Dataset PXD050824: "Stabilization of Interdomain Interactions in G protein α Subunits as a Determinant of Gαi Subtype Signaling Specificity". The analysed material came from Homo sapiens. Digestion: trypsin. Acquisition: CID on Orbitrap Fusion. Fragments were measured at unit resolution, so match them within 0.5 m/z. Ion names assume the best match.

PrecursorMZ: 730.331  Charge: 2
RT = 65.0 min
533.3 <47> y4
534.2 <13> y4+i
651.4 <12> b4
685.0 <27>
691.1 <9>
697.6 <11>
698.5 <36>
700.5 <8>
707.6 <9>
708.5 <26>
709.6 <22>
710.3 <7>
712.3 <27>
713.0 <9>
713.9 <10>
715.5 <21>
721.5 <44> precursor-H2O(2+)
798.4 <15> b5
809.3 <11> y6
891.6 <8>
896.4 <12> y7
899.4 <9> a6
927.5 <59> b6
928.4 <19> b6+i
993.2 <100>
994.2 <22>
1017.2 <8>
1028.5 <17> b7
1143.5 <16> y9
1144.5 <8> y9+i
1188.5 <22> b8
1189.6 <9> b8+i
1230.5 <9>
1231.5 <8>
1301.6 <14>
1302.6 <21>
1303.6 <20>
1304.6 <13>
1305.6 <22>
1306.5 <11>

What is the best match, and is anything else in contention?
1) [TMT6plex]-SSC[Carbamidomethyl]SFETC[Carbamidomethyl]PR, 99%